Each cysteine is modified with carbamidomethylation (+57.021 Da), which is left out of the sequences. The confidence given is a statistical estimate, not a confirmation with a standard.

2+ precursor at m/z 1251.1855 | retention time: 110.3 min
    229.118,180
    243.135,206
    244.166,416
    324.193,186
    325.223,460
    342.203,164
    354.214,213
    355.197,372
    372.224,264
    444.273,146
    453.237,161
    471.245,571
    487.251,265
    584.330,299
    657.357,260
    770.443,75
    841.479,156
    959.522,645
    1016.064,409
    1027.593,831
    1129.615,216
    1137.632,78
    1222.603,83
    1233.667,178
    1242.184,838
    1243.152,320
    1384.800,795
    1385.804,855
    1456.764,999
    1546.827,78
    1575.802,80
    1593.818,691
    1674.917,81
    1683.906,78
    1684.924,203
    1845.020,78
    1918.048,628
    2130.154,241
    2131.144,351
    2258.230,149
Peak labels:
mz,ion
244.17,y2 +PK
372.22,y3 +Q
487.25,y4 +D
657.36,y6 +GI
770.44,y7 +L
841.48,y8 +A
1456.76,y13
1593.82,y14 +H
1918.05,y17 +PVK
959.52,y17++
1016.06,y18++ +L
229.12,b2 +EV
342.20,b3 +I
471.25,b4 +E
584.33,b5 +L
1845.02,b16
2130.15,b19 +GID
2258.23,b20 +Q
1129.62,b20++
354.21,y3-H2O
355.20,y3-NH3
324.19,b3-H2O
453.24,b4-H2O
1027.59,b9-H2O
1242.18,precursor-H2O++
243.14,internal-IE
325.22,internal-PVK
2131.14,b19 isotope
Peptide: EVIELPVKHPELFEALGIDQPK (99%)
Modifications: none; Chemical formula: C116H185N27O34; Calculated mass: 2500.3577 Da; Explained intensity: 78%; Bonds covered: 12 of 21; Protein match: 26S proteasome regulatory subunit 8 (NEMVEDRAFT_v1g196829, A7RGH4)

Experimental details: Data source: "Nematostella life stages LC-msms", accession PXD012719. Sample source (organism): Nematostella vectensis. Cleaved with trypsin. Data were collected with HCD fragmentation on Q Exactive.